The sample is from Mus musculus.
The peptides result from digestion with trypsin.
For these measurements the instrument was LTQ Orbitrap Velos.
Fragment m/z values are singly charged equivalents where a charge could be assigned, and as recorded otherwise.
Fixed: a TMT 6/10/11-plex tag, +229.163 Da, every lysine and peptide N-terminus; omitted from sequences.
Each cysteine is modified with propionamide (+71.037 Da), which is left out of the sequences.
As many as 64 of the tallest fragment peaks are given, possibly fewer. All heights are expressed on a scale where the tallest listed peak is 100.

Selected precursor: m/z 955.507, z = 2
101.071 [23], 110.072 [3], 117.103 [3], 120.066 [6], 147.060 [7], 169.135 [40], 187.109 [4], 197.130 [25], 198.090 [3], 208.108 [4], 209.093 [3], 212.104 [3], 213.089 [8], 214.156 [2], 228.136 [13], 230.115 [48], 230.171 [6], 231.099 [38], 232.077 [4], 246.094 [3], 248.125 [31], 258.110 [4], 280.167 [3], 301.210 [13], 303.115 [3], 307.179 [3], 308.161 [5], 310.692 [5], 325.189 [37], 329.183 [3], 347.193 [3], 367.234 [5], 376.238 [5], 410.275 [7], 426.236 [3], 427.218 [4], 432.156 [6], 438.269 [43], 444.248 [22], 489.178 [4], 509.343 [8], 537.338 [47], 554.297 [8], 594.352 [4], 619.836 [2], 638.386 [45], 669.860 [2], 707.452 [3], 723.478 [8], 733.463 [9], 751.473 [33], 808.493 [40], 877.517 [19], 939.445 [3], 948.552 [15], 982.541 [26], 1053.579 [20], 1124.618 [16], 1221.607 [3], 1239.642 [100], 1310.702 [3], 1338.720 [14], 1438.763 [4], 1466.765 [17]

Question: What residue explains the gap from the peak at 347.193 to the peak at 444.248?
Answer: The distance between the peaks is 97.055, which fits the residue mass of proline (P), 97.053.

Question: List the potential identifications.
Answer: AHVTLGCAADVQPVQT (almost certain, 99%)

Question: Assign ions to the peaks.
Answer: 101.071 is imm. Q; 110.072 is imm. H; 120.066 is y1; 169.135 is internal PV-CO; 197.130 is internal PV; 228.136 is internal VQ; 230.115 is y2-H2O; 230.171 is cleaved tag; 231.099 is y2-NH3; 232.077 is internal GC; 246.094 is internal CA; 248.125 is y2; 258.110 is internal AAD; 301.210 is b1; 303.115 is internal GCA; 325.189 is internal VQP; 329.183 is y3-H2O; 347.193 is y3; 410.275 is a2; 426.236 is y4-H2O; 427.218 is y4-NH3; 432.156 is internal CAAD; 438.269 is b2; 444.248 is y4; 509.343 is a3; 537.338 is b3; 554.297 is y5-H2O; 638.386 is b4; 669.860 is b11 2+; 723.478 is a5; 733.463 is b5-H2O; 751.473 is b5; 808.493 is b6; 982.541 is b7; 1053.579 is b8; 1124.618 is b9; 1239.642 is b10; 1338.720 is b11; 1466.765 is b12

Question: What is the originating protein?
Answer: 2',3'-cyclic-nucleotide 3'-phosphodiesterase (Cnp, P16330), residues 328 to 343.